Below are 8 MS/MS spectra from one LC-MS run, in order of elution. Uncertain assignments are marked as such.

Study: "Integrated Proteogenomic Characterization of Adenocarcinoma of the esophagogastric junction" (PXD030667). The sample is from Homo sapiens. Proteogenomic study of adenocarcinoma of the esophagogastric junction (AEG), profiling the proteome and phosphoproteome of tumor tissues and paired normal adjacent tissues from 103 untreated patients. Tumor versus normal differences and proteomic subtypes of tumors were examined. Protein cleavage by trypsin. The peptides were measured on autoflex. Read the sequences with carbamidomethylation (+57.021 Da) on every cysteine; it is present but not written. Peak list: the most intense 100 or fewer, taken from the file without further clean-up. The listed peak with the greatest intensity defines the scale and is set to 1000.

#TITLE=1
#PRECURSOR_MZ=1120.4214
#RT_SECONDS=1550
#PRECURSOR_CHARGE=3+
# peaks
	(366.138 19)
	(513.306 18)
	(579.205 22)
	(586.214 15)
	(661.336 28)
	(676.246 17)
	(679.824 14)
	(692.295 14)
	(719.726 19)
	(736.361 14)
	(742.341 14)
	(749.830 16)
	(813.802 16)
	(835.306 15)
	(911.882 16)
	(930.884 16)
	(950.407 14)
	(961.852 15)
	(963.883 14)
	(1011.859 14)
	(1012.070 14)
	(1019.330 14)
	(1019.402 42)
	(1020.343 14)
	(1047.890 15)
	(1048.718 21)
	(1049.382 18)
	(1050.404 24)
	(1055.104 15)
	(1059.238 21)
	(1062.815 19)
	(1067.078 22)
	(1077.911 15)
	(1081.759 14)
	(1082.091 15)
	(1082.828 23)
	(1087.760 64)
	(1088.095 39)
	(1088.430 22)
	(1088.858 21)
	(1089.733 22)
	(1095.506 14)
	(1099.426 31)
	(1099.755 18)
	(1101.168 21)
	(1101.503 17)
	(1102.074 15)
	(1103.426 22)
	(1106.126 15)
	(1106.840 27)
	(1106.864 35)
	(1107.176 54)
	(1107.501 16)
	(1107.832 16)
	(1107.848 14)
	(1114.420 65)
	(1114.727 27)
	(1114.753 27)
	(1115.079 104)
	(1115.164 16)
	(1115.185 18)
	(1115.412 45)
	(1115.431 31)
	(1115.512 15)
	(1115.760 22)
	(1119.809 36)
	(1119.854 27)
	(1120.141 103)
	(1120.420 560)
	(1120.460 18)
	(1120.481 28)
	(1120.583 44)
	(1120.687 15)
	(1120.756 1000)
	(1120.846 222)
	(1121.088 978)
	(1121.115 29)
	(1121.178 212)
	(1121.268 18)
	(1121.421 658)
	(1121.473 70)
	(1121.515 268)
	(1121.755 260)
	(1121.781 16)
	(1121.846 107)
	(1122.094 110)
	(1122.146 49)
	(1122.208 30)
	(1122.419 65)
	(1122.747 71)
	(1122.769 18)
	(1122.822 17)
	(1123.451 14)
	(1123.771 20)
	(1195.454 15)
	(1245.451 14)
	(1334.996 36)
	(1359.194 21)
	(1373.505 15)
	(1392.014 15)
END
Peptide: GGTM(ox)TDLDEQEDESMETTGKDEDENS(ph)TGNK
Reliability: 55%
Next best: GGTM(ox)TDLDEQEDESMETTGKDEDENST(ph)GNK - 15%; GGTM(ox)TDLDEQEDESMETT(ph)GKDEDENSTGNK - 10%; GGTM(ox)TDLDEQEDESMET(ph)TGKDEDENSTGNK - 5%
Organism: Homo sapiens
What each peak is, assuming the first: 579.205 [b6]; 586.214 [y5]; 692.295 [b7]; 961.852 [y17^2]; 1048.718 [y27^3]; 1077.911 [b20-NH3^2]; 1087.760 [precursor-H3PO4^3]; 1088.095 [precursor-H3PO4^3+i]; 1088.430 [precursor-H3PO4^3+2i]; 1099.426 [y20-H3PO4^2]; 1114.420 [precursor-H2O^3]; 1114.727 [precursor-NH3^3]; 1114.753 [precursor-H2O^3+i]; 1115.079 [precursor-H2O^3+2i]; 1115.412 [precursor-H2O^3+3i]

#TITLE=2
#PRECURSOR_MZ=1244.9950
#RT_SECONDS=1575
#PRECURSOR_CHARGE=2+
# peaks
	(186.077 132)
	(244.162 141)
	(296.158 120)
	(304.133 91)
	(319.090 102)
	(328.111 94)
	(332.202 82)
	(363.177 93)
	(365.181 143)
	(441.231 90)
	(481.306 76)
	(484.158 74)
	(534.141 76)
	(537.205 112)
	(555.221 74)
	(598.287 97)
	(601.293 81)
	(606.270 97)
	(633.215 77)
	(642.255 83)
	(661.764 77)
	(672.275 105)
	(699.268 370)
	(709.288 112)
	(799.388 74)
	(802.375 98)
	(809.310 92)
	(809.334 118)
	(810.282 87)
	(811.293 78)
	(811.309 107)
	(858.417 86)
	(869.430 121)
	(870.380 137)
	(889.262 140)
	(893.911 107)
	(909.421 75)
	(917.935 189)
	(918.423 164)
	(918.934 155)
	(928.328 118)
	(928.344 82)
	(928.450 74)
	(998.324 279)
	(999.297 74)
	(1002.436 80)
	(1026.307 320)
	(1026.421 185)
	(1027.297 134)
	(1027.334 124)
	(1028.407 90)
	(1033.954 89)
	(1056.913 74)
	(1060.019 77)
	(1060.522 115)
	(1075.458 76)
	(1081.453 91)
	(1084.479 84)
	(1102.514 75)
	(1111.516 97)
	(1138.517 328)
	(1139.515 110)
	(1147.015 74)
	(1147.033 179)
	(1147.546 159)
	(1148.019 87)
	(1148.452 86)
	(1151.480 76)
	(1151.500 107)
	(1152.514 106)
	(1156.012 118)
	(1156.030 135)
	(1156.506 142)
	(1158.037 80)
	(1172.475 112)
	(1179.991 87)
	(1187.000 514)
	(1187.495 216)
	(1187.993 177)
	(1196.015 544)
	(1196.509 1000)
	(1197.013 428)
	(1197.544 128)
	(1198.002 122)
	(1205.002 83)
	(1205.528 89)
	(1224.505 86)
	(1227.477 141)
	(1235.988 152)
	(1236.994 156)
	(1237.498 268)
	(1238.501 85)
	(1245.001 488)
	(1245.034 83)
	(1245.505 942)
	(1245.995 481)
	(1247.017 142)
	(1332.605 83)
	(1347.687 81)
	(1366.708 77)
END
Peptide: (pyro)-QESCS(ph)PHHPQVLAQQGSGSS(ph)PK
Reliability: 80%
Next best: (pyro)-QESCS(ph)PHHPQVLAQQGSGS(ph)SPK - 10%
Organism: Homo sapiens
What each peak is, assuming the first: 244.162 [y2]; 328.111 [b3]; 363.177 [HPQ internal]; 537.205 [y5-H2O]; 555.221 [y5]; 601.293 [y7-H3PO4]; 642.255 [y6]; 699.268 [y7]; 809.310 [y8-H2O]; 889.262 [b7]; 909.421 [y17-NH3^2]; 917.935 [y17^2]; 928.344 [b8-H3PO4]; 928.450 [y10-H3PO4]; 998.324 [a8]; 1026.307 [b8]; 1026.421 [y10]; 1081.453 [y19^2]; 1196.015 [precursor-H3PO4^2]; 1196.509 [precursor-H3PO4^2+i]; 1197.013 [precursor-H3PO4^2+2i]; 1235.988 [precursor-H2O^2]; 1245.001 [precursor^2]; 1245.505 [precursor^2+i]

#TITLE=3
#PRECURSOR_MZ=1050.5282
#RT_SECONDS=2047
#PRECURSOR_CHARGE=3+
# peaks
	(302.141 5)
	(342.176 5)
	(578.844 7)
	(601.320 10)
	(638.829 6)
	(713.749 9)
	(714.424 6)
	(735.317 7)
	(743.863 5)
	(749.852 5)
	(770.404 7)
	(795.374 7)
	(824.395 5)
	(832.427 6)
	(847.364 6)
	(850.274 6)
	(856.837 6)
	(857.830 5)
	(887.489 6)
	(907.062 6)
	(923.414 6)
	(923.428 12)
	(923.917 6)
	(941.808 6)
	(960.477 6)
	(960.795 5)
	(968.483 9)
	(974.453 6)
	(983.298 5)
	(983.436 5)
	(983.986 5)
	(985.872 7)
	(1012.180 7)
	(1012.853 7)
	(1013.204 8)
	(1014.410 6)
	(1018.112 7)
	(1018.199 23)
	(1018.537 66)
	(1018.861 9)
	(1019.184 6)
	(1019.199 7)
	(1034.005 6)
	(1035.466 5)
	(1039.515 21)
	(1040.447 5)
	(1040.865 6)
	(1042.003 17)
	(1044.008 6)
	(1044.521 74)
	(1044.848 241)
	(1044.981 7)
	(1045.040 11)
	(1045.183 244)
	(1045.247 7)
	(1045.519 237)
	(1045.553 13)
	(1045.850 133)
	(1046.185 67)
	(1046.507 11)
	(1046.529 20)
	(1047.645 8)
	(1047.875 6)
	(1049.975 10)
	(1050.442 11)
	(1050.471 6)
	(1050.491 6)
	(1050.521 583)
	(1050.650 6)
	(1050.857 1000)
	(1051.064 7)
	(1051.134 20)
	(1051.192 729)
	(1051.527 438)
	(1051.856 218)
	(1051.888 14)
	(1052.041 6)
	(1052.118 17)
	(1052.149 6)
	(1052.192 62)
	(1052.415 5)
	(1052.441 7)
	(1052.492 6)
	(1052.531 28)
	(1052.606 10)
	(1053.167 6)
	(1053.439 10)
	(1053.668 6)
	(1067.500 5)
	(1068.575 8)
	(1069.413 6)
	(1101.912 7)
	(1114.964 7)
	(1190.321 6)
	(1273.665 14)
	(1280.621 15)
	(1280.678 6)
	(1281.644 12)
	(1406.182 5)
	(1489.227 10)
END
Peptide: QGRPS(ph)PTSPVKPSSPASKPDGPAELPLTDR
Reliability: 20%
Next best: QGRPSPTS(ph)PVKPSSPASKPDGPAELPLTDR - 15%; QGRPSPTSPVKPSS(ph)PASKPDGPAELPLTDR - 15%
What each peak is, assuming the first: 601.320 [y5]; 714.424 [y6]; 743.863 [b14^2]; 832.427 [y16^2]; 983.986 [b19^2]; 1044.521 [precursor-H2O^3]; 1044.848 [precursor-NH3^3]; 1045.183 [precursor-NH3^3+i]; 1045.519 [precursor-NH3^3+2i]; 1045.850 [precursor-NH3^3+3i]; 1050.521 [precursor^3]; 1050.857 [precursor^3+i]; 1051.192 [precursor^3+2i]; 1051.527 [precursor^3+3i]; 1068.575 [y10]; 1280.621 [y12]

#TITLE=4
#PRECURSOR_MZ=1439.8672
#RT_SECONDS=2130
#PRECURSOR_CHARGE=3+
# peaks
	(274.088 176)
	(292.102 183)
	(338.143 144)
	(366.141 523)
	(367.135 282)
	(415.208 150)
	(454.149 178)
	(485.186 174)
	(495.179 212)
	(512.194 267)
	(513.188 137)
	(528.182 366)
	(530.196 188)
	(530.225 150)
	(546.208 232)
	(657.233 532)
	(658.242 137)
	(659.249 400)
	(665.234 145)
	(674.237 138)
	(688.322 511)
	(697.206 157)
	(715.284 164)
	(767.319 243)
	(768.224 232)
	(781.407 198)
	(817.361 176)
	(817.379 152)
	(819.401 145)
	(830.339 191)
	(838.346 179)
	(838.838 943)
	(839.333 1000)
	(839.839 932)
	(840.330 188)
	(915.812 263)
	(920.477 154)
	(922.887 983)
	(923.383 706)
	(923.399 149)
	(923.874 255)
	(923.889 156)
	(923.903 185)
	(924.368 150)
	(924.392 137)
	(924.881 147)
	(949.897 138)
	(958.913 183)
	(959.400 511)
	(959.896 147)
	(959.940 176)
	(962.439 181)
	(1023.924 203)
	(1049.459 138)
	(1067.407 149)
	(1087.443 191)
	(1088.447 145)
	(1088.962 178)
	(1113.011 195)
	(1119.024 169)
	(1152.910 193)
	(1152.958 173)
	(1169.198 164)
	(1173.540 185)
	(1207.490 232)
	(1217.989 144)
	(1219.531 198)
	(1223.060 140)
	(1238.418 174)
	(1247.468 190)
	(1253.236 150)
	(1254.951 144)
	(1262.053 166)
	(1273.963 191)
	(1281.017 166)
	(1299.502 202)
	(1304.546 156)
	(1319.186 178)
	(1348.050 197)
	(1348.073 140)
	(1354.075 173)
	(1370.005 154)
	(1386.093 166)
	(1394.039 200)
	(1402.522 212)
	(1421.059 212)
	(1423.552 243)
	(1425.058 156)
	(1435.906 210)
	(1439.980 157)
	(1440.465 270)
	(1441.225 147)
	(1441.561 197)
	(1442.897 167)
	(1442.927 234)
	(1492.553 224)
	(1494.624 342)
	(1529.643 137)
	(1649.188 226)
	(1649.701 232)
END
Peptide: WVEDSDES(ph)GDTDDPEEEEEEAPAPNEEETCENNESPK
Reliability: 50%
Next best: WVEDS(ph)DESGDTDDPEEEEEEAPAPNEEETCENNESPK - 25%; WVEDSDESGDT(ph)DDPEEEEEEAPAPNEEETCENNESPK - 10%
Organism: Homo sapiens
What each peak is, assuming the first: 485.186 [PEEE internal]; 530.225 [b4]; 688.322 [y6]; 817.361 [y7]; 830.339 [y14-NH3^2]; 838.838 [y14^2]; 839.333 [y14^2+i]; 839.839 [y14^2+2i]; 922.887 [y16^2]; 923.383 [y16^2+i]; 923.889 [y16^2+2i]; 924.392 [y16^2+3i]; 949.897 [y17-NH3^2]; 959.400 [y8-H2O]; 1087.443 [y19^2]; 1207.490 [y10]; 1281.017 [y22^2]; 1394.039 [y24^2]

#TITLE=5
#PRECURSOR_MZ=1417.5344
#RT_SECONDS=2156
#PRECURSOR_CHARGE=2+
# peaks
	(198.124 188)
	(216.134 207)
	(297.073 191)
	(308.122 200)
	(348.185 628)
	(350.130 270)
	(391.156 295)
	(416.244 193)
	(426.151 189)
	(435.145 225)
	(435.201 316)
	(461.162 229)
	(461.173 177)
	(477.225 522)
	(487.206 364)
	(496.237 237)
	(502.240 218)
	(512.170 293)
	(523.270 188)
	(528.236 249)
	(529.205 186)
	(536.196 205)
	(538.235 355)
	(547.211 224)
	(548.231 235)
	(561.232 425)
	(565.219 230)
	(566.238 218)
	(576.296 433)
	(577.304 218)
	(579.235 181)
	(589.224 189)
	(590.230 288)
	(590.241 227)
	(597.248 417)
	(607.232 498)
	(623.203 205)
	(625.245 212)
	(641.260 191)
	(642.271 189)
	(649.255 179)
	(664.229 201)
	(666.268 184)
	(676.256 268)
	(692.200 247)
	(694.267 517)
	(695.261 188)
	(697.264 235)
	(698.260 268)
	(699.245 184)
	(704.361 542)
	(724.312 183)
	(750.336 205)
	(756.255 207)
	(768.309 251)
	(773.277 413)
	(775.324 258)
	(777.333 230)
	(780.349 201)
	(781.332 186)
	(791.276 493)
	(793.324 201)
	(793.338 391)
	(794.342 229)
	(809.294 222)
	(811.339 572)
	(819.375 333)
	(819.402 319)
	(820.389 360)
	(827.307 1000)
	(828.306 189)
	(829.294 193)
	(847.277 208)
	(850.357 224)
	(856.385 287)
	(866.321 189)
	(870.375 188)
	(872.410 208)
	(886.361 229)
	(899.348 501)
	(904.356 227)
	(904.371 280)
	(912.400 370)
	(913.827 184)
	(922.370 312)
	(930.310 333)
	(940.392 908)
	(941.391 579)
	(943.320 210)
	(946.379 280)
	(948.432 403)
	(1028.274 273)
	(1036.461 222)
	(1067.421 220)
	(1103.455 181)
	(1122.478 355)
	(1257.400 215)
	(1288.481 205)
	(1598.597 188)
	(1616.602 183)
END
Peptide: ESTGSYSDLYPDS(ph)DDSSEDQVENSK
Reliability: 80%
Next best: ESTGSYSDLYPDSDDSS(ph)EDQVENSK - 5%
Organism: Homo sapiens
What each peak is, assuming the first: 216.134 [y2-H2O]; 348.185 [y3]; 477.225 [y4]; 576.296 [y5]; 577.304 [y5+i]; 607.232 [b6-H2O]; 625.245 [b6]; 694.267 [b7-H2O]; 704.361 [y6]; 809.294 [b8-H2O]; 819.375 [y7]; 827.307 [b8]; 828.306 [b8+i]; 866.321 [y15^2]; 912.400 [a9]; 922.370 [b9-H2O]; 940.392 [b9]; 941.391 [b9+i]; 948.432 [y8]; 1103.455 [b10]; 1122.478 [y10]

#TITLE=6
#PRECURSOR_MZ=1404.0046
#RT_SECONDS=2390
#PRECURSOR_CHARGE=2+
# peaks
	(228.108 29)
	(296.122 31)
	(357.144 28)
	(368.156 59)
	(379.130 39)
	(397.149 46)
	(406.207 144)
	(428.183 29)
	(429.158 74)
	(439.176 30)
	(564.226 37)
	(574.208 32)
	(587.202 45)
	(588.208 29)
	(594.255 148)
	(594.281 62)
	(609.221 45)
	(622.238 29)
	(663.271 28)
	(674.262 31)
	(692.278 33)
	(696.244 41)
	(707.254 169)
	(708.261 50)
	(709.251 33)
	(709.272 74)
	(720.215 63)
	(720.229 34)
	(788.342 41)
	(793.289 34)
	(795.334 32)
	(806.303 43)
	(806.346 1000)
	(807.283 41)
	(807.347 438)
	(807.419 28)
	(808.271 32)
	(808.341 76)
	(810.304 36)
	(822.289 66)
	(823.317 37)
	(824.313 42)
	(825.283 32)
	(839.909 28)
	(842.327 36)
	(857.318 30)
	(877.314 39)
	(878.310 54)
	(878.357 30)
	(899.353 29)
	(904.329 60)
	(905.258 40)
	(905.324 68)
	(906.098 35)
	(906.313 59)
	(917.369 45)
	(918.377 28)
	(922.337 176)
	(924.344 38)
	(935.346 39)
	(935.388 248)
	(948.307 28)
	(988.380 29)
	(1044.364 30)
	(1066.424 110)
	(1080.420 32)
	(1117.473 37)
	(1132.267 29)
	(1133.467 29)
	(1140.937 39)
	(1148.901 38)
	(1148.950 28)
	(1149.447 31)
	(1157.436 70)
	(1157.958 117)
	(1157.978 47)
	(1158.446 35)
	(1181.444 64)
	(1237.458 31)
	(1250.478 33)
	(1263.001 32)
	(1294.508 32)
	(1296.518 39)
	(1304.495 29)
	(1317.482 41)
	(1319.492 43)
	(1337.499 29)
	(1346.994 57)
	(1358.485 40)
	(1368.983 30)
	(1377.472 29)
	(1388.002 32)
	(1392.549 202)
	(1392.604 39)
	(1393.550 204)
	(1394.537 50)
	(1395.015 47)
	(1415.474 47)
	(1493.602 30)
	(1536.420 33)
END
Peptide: (pyro)-QNST(ph)PESDYDNTPNDMEPDGMGSSR
Reliability: 65%
Next best: (pyro)-QNS(ph)TPESDYDNTPNDMEPDGMGSSR - 25%; (pyro)-QNSTPES(ph)DYDNTPNDMEPDGMGSSR - 5%
Organism: Homo sapiens
What each peak is, assuming the first: 406.207 [y4]; 429.158 [PESD internal]; 594.255 [y6]; 622.238 [b6-H3PO4]; 692.278 [y7-NH3]; 707.254 [PESDYD internal]; 708.261 [PESDYD internal+i]; 709.272 [b7-H3PO4]; 720.229 [b6]; 788.342 [y8-H2O]; 795.334 [y15-H2O^2]; 806.346 [y8]; 807.347 [y8+i]; 824.313 [b8-H3PO4]; 905.258 [b8-NH3]; 917.369 [y9-H2O]; 918.377 [y9-H2O+i]; 935.388 [y9]; 1066.424 [y10]; 1148.950 [y21-NH3^2]; 1149.447 [y21-NH3^2+i]; 1157.436 [y21^2]; 1181.444 [y11]; 1317.482 [b12-H3PO4]; 1392.549 [y13]; 1393.550 [y13+i]; 1395.015 [precursor-H2O^2]; 1415.474 [b12]; 1493.602 [y14]

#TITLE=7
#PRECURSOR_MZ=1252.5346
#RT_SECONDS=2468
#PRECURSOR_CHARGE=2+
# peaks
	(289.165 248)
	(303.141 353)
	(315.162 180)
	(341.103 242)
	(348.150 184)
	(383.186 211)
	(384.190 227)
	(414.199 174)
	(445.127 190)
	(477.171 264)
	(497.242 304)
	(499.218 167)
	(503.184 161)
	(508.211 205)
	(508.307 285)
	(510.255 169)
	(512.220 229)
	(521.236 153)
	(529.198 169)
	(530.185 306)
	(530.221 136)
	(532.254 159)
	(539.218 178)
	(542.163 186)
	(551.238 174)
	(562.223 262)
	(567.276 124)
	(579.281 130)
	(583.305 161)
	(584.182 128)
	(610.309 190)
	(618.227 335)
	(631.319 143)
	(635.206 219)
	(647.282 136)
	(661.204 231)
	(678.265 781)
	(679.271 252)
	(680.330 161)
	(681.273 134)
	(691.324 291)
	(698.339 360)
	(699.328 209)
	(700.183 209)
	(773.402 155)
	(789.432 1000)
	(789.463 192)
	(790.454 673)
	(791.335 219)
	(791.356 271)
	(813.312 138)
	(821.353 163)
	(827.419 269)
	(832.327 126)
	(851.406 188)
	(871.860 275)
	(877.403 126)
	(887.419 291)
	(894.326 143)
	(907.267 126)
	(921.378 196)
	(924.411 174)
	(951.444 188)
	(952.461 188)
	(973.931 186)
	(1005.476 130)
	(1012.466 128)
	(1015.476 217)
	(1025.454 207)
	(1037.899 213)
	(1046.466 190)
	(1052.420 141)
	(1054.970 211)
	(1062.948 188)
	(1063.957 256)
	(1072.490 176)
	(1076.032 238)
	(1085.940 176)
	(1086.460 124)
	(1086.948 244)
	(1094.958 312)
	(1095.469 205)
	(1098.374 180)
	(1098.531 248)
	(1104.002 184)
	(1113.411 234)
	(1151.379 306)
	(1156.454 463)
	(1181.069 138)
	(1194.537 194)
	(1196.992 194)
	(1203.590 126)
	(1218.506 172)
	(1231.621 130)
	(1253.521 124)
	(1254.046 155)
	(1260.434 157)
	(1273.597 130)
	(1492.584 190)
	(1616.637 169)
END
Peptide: LSDPPTSPSS(ph)PSQMM(ox)PHVQTHF
Reliability: 40%
Next best: LSDPPTSPSSPS(ph)QMM(ox)PHVQTHF - 25%; LSDPPTSPS(ph)SPSQMM(ox)PHVQTHF - 10%; LSDPPTS(ph)PSSPSQMM(ox)PHVQTHF - 5%
Organism: Homo sapiens
What each peak is, assuming the first: 303.141 [y2]; 510.255 [b5]; 532.254 [y4]; 631.319 [y5]; 680.330 [b7-H2O]; 698.339 [b7]; 951.444 [b10-H3PO4]; 1012.466 [y8]; 1085.940 [y19-H2O^2]; 1086.460 [y19-NH3^2]; 1094.958 [y19^2]; 1492.584 [b14]

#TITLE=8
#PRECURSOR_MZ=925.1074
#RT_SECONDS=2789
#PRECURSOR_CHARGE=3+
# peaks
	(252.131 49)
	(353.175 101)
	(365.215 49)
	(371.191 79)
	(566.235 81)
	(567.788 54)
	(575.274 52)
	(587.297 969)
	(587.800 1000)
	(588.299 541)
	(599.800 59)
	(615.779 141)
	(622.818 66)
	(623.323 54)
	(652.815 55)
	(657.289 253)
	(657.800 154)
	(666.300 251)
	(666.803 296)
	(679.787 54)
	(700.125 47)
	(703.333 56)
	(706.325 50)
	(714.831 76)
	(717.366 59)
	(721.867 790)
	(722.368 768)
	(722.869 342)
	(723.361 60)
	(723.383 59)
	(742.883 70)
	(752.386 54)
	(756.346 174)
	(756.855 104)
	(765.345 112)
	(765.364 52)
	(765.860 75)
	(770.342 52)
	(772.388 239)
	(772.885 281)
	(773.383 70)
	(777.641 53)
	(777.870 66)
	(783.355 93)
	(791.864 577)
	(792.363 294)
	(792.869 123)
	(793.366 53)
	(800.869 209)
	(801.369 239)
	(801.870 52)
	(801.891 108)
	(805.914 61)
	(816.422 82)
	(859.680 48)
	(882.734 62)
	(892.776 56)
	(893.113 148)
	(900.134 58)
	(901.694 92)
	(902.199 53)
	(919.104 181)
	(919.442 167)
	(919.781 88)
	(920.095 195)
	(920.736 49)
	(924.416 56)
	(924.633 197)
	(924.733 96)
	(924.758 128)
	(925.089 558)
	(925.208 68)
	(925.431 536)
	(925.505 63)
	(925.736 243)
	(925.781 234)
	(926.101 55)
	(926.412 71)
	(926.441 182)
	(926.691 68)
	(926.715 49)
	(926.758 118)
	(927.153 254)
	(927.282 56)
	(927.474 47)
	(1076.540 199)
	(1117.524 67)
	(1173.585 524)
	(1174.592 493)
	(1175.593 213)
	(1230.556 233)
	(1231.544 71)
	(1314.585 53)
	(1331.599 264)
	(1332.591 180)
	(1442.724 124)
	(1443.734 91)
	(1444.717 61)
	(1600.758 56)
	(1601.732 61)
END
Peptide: S(ph)PLLSASHSGNVTPTAPPYLQESSPR
Reliability: 75%
Next best: SPLLS(ph)ASHSGNVTPTAPPYLQESSPR - 10%
Organism: Homo sapiens
What each peak is, assuming the first: 371.191 [LQE internal]; 566.235 [b11^2]; 575.274 [y5]; 587.297 [y10^2]; 587.800 [y10^2+i]; 588.299 [y10^2+2i]; 615.779 [b12^2]; 622.818 [y11^2]; 623.323 [y11^2+i]; 657.289 [b13-H2O^2]; 657.800 [b13-NH3^2]; 666.300 [b13^2]; 666.803 [b13^2+i]; 703.333 [y6]; 706.325 [b14-NH3^2]; 714.831 [b14^2]; 721.867 [y13^2]; 722.368 [y13^2+i]; 722.869 [y13^2+2i]; 756.346 [b15-H2O^2]; 756.855 [b15-H2O^2+i]; 765.345 [b15^2]; 772.388 [y14^2]; 772.885 [y14^2+i]; 773.383 [y14^2+2i]; 791.864 [b16-H2O^2]; 792.363 [b16-H2O^2+i]; 792.869 [b16-H2O^2+2i]; 793.366 [b16-H2O^2+3i]; 800.869 [b16^2]; 801.369 [b16^2+i]; 801.870 [b16^2+2i]; 816.422 [y7]; 919.104 [precursor-H2O^3]; 919.442 [precursor-H2O^3+i]; 919.781 [precursor-H2O^3+2i]; 1076.540 [y9]; 1173.585 [y10]; 1174.592 [y10+i]; 1175.593 [y10+2i]; 1230.556 [b12]; 1314.585 [b13-NH3]; 1331.599 [b13]; 1442.724 [y13]; 1443.734 [y13+i]; 1600.758 [b16]